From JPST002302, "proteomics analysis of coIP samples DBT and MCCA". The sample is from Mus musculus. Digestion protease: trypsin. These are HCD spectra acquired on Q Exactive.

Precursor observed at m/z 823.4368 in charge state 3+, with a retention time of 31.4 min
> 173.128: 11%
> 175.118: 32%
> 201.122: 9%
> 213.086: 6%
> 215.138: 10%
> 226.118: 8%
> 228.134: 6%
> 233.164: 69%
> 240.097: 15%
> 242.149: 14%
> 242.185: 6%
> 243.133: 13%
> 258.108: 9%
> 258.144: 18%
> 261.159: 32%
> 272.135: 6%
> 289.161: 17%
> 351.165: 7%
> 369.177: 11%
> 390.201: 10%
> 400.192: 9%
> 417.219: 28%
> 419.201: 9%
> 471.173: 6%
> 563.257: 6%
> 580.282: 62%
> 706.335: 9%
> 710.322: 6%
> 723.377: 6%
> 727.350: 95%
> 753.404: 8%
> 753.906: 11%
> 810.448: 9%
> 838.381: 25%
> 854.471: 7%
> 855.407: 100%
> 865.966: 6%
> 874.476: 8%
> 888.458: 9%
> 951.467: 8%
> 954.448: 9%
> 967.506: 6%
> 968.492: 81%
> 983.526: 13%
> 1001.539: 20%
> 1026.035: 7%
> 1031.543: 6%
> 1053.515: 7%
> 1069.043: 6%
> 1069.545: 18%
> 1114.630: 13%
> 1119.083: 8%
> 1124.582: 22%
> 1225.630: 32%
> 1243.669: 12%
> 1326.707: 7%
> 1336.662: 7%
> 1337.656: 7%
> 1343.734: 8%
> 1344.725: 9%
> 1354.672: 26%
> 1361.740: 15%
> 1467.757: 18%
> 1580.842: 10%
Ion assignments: y1 +R at 175.118; y2 +N at 289.161; y3 +Q at 417.219; y4 +Y at 580.282; y5 +F at 727.350; y6 +Q at 855.407; y7 +L at 968.492; y8 +K[Formyl] at 1124.582; y9 +T at 1225.630; y10 +E at 1354.672; y11 +L at 1467.757; y12 +L at 1580.842; b2 +FL at 261.159; b3 +E at 390.201; b7 at 888.458; b8 +L at 1001.539; b9 +L at 1114.630; b10 +E at 1243.669; y2-NH3 at 272.135; y3-NH3 at 400.192; y4-NH3 at 563.257; y5-NH3 at 710.322; y6-NH3 at 838.381; y7-NH3 at 951.467; y10-H2O at 1336.662; y10-NH3 at 1337.656; y15-NH3^2 at 967.506; y16-NH3^2 at 1031.543; b8-H2O at 983.526; b11-H2O at 1326.707; a2 at 233.164; internal LE-CO at 215.138; internal EQ-H2O at 240.097; internal LQ at 242.149; internal KL at 242.185; internal LE at 243.133; internal EQ at 258.108; internal TK[Formyl] at 258.144
Potential peptides: {"FLEQQNKLLETK[Formyl]LQFYQNR": "90%"}
PTMs: formylation on K12
Precursor error: +1.1 ppm
Cleavages seen: 14 of 18
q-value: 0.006